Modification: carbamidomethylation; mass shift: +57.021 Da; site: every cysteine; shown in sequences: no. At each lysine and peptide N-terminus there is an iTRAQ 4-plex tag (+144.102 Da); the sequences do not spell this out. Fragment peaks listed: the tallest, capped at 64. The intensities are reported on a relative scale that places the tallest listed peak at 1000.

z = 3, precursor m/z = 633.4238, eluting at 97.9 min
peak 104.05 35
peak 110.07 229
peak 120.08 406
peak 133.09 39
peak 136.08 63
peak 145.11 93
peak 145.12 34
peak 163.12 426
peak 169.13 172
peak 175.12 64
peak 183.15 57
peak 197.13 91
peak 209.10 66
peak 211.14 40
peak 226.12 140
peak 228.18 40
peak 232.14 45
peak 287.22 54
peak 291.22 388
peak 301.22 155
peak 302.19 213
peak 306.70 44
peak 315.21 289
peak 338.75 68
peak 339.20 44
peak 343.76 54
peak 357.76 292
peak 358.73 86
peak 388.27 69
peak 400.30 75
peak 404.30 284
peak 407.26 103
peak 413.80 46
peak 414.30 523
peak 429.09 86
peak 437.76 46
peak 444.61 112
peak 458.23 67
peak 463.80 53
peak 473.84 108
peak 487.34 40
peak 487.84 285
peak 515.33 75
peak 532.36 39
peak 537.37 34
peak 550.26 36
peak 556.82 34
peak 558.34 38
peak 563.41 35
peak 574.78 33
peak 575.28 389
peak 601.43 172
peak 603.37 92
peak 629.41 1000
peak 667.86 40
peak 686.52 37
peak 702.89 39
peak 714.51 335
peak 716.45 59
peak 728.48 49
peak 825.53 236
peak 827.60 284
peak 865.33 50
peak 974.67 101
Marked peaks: y1 +K at 291.22, y2 +L at 404.30, y3 +Q at 532.36, y4 +P at 629.41, y4^2 at 315.21, y5 +V at 728.48, y6 +P at 825.53, b3 +KAI at 601.43, b3^2 at 301.22, b4 +I at 714.51, b4^2 at 357.76, b5 +I at 827.60, b5^2 at 414.30, b6 +F at 974.67, b6^2 at 487.84, b7^2 +V at 537.37, y3-17 at 515.33, y4-17^2 at 306.70, a4 at 686.52, int. VP-28 at 169.13, int. VP at 197.13, int. PQ at 226.12, int. PQL at 339.20, Imm-F at 120.08
Suggested sequence: KAIIIFVPVPQLK
Estimated probability: 0.99
Elemental formula: C85[13C]9H160N19[15N]3O18
Monoisotopic mass: 1897.2494 Da
Precursor error: +0.1 ppm
Cleavages seen: 10 of 12
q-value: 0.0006
Protein's organism: Homo sapiens

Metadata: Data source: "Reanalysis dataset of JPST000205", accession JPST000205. The sample originates from Homo sapiens. Recorded for this sample: strain: HCT116; material: cells; health: colorectal cancer; itraq mix: metastatic clone (116, 117) vs non-metastatic parent clone (114, 115). The proteins had been digested by trypsin. Source instrument: LTQ Orbitrap Velos.